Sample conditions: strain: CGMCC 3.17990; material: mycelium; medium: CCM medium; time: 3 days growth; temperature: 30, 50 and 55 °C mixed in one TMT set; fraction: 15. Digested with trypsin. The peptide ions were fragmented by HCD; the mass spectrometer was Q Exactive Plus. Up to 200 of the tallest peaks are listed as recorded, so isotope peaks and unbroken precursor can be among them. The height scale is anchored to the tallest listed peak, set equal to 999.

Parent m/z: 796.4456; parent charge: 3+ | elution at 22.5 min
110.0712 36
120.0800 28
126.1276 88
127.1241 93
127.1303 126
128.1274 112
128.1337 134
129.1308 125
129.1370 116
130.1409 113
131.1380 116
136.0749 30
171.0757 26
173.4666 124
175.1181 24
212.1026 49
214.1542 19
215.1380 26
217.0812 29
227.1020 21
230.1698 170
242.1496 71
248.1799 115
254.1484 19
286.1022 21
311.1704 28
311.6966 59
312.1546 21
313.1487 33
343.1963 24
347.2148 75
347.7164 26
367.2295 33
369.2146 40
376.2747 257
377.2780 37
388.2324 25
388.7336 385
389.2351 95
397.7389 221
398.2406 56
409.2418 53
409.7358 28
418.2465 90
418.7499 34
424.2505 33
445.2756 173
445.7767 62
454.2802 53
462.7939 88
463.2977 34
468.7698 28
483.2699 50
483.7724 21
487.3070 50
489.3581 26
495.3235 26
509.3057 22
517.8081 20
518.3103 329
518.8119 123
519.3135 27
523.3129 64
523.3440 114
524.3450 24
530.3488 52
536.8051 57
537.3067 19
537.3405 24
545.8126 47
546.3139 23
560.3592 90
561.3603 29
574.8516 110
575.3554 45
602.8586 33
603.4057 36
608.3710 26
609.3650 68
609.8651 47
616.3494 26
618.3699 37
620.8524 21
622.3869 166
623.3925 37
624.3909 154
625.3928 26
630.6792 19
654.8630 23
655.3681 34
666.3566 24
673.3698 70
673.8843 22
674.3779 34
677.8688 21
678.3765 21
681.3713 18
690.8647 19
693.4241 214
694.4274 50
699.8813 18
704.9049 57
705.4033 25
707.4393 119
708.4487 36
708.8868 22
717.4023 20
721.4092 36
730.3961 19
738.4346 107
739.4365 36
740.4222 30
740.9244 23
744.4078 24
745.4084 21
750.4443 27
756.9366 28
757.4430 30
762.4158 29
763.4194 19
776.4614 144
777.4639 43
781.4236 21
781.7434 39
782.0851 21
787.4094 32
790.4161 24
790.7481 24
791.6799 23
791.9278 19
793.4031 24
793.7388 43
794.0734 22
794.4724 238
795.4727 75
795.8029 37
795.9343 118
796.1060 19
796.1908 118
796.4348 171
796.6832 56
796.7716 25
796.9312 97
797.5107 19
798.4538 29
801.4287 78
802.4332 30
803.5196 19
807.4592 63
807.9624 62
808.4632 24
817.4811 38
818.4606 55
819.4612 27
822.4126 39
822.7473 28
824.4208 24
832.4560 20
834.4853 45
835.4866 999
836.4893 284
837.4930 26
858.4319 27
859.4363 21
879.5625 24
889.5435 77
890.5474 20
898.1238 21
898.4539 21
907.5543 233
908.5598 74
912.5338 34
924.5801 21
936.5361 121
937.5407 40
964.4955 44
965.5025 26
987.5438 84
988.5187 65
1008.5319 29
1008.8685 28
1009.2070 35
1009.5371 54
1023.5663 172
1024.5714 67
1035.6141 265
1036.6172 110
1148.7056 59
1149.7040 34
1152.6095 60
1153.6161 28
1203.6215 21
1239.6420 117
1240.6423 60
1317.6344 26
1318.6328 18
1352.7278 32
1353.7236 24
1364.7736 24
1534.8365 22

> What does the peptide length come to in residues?
18 residues long.

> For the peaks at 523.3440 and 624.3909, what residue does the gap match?
Observed 101.0469, residue mass 101.0477, matched to threonine (T).

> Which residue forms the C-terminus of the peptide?
Lysine, symbol K.

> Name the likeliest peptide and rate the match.
[TMT6plex]-HGVVATLQLSESTPNTFK[TMT6plex] - very strong

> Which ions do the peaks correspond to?
110.0712 immonium H, 120.0800 immonium F, 126.1276 reporter, 127.1241 reporter, 127.1303 reporter, 128.1274 reporter, 128.1337 reporter, 129.1308 reporter, 129.1370 reporter, 130.1409 reporter, 131.1380 reporter, 212.1026 int PN, 214.1542 int LQ-CO, 215.1380 int TL, 217.0812 int SE, 230.1698 tag ion, 242.1496 int LQ, 311.6966 b4++, 313.1487 int TPN, 343.1963 int TLQ, 347.2148 b5++, 347.7164 b5++ isotope, 367.2295 b1, 376.2747 y1, 377.2780 y1 isotope, 388.7336 b6-H2O++, 389.2351 b6-H2O++ isotope, 397.7389 b6++, 398.2406 b6++ isotope, 409.2418 y5-H2O++, 409.7358 y5-NH3++, 418.2465 y5++, 418.7499 y5++ isotope, 424.2505 b2, 445.2756 b7-H2O++, 445.7767 b7-H2O++ isotope, 454.2802 b7++, 468.7698 y6++, 495.3235 a3, 509.3057 b8-H2O++, 518.3103 b8++, 518.8119 b8++ isotope, 519.3135 b8++ 2nd isotope, 523.3440 y2, 524.3450 y2 isotope, 574.8516 b9++, 575.3554 b9++ isotope, 609.3650 b10-H2O++, 609.8651 b10-H2O++ isotope, 618.3699 b10++, 622.3869 b4, 623.3925 b4 isotope, 624.3909 y3, 625.3928 y3 isotope, 655.3681 y16+++, 673.8843 b11-H2O++, 674.3779 y17+++, 693.4241 b5, 694.4274 b5 isotope, 717.4023 b12-H2O++, 721.4092 y4-NH3, 738.4346 y4, 739.4365 y4 isotope, 776.4614 b6-H2O, 777.4639 b6-H2O isotope, 794.4724 b6, 795.4727 b6 isotope, 817.4811 y5-H2O, 818.4606 y5-NH3, 819.4612 y5-NH3 isotope, 835.4866 y5, 836.4893 y5 isotope, 837.4930 y5 2nd isotope, 879.5625 a7, 889.5435 b7-H2O, 890.5474 b7-H2O isotope, 907.5543 b7, 908.5598 b7 isotope, 936.5361 y6, 937.5407 y6 isotope, 1023.5663 y7, 1024.5714 y7 isotope, 1035.6141 b8, 1036.6172 b8 isotope, 1148.7056 b9, 1149.7040 b9 isotope, 1152.6095 y8, 1153.6161 y8 isotope, 1239.6420 y9, 1240.6423 y9 isotope, 1352.7278 y10, 1353.7236 y10 isotope, 1364.7736 b11, 1534.8365 b13-H2O